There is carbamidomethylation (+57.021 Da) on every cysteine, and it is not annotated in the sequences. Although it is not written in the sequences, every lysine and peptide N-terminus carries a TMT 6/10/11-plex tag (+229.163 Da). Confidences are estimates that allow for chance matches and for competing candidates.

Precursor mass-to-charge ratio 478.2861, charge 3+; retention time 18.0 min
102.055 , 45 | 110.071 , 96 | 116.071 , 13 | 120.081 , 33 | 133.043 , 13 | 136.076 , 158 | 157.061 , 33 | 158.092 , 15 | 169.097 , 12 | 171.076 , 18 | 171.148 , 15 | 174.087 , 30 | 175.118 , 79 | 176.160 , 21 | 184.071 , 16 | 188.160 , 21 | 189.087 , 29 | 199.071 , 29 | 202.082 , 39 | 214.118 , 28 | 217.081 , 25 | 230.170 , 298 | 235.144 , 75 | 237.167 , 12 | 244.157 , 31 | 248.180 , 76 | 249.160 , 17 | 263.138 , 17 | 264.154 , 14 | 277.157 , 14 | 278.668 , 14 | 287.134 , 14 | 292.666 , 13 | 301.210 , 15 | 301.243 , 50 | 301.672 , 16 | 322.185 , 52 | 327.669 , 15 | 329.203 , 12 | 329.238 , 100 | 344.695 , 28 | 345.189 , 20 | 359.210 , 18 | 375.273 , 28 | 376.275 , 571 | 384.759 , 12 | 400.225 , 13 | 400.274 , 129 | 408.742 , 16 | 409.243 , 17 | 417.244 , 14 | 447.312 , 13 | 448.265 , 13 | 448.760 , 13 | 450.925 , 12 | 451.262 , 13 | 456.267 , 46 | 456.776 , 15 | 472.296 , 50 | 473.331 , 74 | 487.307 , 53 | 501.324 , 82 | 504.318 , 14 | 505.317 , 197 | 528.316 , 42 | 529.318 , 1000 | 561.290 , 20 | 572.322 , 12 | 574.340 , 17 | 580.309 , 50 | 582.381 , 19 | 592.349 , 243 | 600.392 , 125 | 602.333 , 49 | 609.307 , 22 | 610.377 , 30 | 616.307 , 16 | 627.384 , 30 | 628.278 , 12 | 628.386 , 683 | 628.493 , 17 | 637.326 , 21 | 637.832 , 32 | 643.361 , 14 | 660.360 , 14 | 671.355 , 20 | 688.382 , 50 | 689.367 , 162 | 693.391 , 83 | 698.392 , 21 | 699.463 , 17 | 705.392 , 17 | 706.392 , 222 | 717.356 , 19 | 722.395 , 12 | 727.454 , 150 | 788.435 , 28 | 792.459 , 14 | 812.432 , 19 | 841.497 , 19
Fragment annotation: immonium E (102.06), int NS-CO (174.09), int NS-H2O (184.07), int SE-CO (189.09), int SE-H2O (199.07), int NS (202.08), int VN (214.12), int SE (217.08), cleaved tag (230.17), y2-H2O++ (244.16), a1 (301.24), b1 (329.24), y4-H2O++ (344.70), y4-NH3++ (345.19), y1 (376.28), b2 (400.27), y2-H2O (487.31), a3 (501.32), y2 (505.32), b3 (529.32), y3-H2O (574.34), y3 (592.35), a4 (600.39), b4-H2O (610.38), b4 (628.39), y4-H2O (688.38), y4-NH3 (689.37), a5 (699.46), y4 (706.39), b5 (727.45), y5-NH3 (788.44), b6 (841.50)
First choice: VAEVVNSEK
Certainty: 0.99
Modified residues: only the fixed ones
Chemical formula: C57[13C]8H111N13[15N]2O20
Precursor mass error: +1.8 ppm
Explained intensity: 71%
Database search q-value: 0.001
Species: Gallus gallus
Order not fixed by the main ion series: none

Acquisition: The material is from Gallus gallus. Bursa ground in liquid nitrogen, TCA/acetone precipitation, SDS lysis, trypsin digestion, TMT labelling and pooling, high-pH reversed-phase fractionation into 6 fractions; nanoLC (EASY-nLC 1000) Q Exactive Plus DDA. Sample conditions: strain: specific-pathogen-free chicken; material: bursa of Fabricius; fraction: 8. The peptides result from digestion with trypsin. The instrument was Q Exactive Plus, and the fragmentation method was HCD.